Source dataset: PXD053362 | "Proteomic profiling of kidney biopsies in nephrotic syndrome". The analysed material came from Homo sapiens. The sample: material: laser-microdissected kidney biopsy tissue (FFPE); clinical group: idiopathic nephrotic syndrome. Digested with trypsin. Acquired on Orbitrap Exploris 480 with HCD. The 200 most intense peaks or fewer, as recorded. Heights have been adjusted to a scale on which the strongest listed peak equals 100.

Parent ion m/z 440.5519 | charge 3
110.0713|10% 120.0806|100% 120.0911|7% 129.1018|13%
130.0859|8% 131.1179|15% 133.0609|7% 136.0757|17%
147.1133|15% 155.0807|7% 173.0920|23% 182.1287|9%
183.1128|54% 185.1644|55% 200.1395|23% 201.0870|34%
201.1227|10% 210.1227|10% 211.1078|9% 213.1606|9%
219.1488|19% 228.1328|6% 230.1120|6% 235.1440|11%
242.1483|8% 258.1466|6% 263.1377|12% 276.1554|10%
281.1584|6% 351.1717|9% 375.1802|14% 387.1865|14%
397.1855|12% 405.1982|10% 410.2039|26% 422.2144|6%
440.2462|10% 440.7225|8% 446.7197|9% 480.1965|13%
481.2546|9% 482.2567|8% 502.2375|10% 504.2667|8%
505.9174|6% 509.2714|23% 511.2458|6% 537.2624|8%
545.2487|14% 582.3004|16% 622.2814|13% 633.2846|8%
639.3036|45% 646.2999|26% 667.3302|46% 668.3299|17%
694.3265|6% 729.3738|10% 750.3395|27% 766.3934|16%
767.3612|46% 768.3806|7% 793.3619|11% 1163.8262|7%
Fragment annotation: 147.1133 = y(1) | 351.1717 = y(3) | 545.2487 = y(5) | 646.2999 = y(6) | 793.3619 = y(7) | 397.1855 = y(7)^2 | 446.7197 = y(8)^2 | 511.2458 = y(9)^2 | 228.1328 = b(2) | 129.1018 = y(1)-H2O | 130.0859 = y(1)-NH3 | 582.3004 = y(6)-CH4SO | 502.2375 = y(9)-H2O^2 | 210.1227 = b(2)-H2O | 211.1078 = b(2)-NH3 | 281.1584 = b(3)-H2O | 410.2039 = b(4)-H2O | 509.2714 = b(5)-H2O | 200.1395 = a(2) | 110.0713 = Imm-H | 120.0806 = Imm-F
Proposed sequence: QVAEVFTGHM(+15.99)GK - 0.99
PTMs: oxidation on M10
Elemental formula: C57H90N16O18S
Theoretical neutral mass: 1318.6340 Da
Error: -0.1 ppm
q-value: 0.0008
Taxon: Homo sapiens
Observed mass: 1318.634 Da